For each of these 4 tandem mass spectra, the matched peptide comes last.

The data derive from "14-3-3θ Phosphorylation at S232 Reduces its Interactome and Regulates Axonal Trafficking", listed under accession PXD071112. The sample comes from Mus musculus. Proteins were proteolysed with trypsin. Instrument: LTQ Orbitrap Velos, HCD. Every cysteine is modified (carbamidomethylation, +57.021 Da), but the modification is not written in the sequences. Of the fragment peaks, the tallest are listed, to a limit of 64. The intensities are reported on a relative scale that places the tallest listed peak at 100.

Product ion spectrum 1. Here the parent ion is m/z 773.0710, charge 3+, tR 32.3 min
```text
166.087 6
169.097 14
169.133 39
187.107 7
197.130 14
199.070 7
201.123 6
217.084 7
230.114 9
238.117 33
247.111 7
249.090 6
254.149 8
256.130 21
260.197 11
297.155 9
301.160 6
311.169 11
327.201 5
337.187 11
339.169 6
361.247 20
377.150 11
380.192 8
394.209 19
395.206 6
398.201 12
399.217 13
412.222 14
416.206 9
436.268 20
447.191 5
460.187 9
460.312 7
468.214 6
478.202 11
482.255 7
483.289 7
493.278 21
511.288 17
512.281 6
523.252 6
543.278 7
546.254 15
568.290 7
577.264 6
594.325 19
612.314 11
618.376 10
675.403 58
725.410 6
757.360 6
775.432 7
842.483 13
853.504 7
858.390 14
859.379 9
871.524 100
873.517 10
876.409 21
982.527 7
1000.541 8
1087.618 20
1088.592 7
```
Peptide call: ADIVM(ox)TQTPASVSEPVGGTVTIK
Match confidence: 90%
What each peak is: 169.097 = internal PA, 169.133 = internal PV-28, 187.107 = internal SV, 197.130 = internal PV, 199.070 = internal SE-18, 201.123 = internal TV, 217.084 = internal SE, 230.114 = internal TQ, 238.117 = internal PAS-18, 247.111 = internal VM(ox), 249.090 = internal M(ox)T, 254.149 = internal PVG, 256.130 = internal PAS, 260.197 = y2, 311.169 = internal PVGG, 361.247 = y3, 377.150 = internal M(ox)TQ, 398.201 = internal QTPA, 399.217 = b4, 412.222 = internal PVGGT, 436.268 = y9(2+), 460.312 = y4, 511.288 = internal PVGGTV, 546.254 = b5, 618.376 = y6, 675.403 = y7, 757.360 = b7-18, 853.504 = y9-18, 858.390 = b8-18, 859.379 = b8-17, 871.524 = y9, 876.409 = b8, 1000.541 = y20-18(2+), 1087.618 = y11

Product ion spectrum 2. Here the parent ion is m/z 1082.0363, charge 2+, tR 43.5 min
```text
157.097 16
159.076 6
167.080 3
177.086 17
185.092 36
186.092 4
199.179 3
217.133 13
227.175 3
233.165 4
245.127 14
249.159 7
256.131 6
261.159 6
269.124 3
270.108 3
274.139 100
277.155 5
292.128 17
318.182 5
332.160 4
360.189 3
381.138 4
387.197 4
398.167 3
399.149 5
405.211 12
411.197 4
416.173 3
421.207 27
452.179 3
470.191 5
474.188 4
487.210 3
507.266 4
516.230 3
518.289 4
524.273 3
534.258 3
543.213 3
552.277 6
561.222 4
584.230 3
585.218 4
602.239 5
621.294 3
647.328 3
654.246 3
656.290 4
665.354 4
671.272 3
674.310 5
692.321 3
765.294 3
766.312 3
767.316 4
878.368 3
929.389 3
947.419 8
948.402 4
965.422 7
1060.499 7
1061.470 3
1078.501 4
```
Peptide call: IYQGTEADSIFSGFLIFPSA
Match confidence: 90%
Protein: Complement C1q subcomponent subunit A (C1qa, P98086)
What each peak is: 157.097 = internal PS-28, 159.076 = y2-18, 167.080 = internal PS-18, 177.086 = y2, 185.092 = internal PS, 199.179 = internal LI-28, 217.133 = internal FP-28, 227.175 = internal LI, 233.165 = internal IF-28, 245.127 = internal FP, 249.159 = a2, 256.131 = y3-18, 261.159 = internal IF, 274.139 = y3, 277.155 = b2, 292.128 = internal YQ, 318.182 = internal GFL, 332.160 = internal FPS, 387.197 = b3-18, 405.211 = b3, 416.173 = internal QGTE, 421.207 = y4, 674.310 = b6-18, 692.321 = b6, 947.419 = b9-18, 948.402 = b9-17, 965.422 = b9, 1060.499 = b10-18, 1061.470 = b10-17, 1078.501 = b10

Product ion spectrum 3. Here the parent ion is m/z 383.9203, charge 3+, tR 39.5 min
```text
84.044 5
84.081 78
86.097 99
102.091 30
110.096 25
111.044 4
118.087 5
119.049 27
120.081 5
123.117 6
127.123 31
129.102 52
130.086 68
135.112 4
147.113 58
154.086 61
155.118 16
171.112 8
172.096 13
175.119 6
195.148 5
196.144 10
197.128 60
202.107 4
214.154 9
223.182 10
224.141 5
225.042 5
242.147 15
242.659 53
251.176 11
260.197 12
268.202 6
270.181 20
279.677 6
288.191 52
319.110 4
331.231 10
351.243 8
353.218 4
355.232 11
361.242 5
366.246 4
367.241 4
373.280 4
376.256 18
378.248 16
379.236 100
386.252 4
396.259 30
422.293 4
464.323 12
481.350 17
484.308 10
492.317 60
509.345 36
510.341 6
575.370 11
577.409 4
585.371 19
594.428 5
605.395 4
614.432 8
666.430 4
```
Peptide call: ILEKRHIIK
Match confidence: 98%
What each peak is: 84.044 = Imm-E-18, 84.081 = Imm-K-17, 86.097 = Imm-L/I, 129.102 = y1-18, 130.086 = y1-17, 147.113 = y1, 242.659 = b4(2+), 260.197 = y2, 373.280 = y3, 378.248 = prec-17(3+), 484.308 = b4, 510.341 = y4, 666.430 = y5

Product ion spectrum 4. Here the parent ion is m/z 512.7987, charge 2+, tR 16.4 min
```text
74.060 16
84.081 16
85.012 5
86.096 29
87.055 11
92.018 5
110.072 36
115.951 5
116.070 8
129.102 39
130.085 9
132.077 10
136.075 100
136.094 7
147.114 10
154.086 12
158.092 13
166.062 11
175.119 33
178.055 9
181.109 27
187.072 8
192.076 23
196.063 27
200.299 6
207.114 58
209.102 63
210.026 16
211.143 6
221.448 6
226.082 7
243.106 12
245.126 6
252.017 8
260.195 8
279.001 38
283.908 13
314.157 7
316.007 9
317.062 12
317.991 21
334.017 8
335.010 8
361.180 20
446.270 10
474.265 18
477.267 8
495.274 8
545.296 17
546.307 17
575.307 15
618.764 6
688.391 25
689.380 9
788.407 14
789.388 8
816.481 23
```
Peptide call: AHKLEAISR
Match confidence: 85%
Protein: Cyclin-Y (Ccny, Q8BGU5)
What each peak is: 84.081 = Imm-K-17, 86.096 = Imm-L/I, 110.072 = Imm-H, 158.092 = y1-17, 175.119 = y1, 181.109 = a2, 209.102 = b2, 245.126 = y2-17, 446.270 = y4, 477.267 = y8(2+), 575.307 = y5, 688.391 = y6, 816.481 = y7